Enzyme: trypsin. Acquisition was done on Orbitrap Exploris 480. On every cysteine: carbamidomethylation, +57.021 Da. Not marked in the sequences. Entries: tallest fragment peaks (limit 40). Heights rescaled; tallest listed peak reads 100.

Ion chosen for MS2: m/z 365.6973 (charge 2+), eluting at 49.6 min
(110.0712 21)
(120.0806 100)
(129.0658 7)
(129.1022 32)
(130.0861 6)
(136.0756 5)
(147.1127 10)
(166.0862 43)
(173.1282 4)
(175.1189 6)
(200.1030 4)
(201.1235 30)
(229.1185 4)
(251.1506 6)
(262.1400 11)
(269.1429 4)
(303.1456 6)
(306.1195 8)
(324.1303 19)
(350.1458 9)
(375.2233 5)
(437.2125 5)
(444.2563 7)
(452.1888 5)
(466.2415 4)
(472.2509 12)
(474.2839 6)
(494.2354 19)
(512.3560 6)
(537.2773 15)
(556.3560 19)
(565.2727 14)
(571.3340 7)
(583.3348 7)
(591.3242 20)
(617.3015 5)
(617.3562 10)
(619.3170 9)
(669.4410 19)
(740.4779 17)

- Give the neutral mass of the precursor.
  Taking the proton mass 1.00728 off the m/z and then multiplying by 2 gives 729.380 Da.

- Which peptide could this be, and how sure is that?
  ISGVAHF
Estimated confidence: 0.95
Next best: none close

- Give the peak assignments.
  110.07 -> immonium H | 120.08 -> immonium F | 166.09 -> y1 | 173.13 -> a2 | 201.12 -> b2 | 303.15 -> y2 | 617.30 -> y6

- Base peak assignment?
  Peak m/z 120.0806 -> immonium F: the immonium ion of phenylalanine.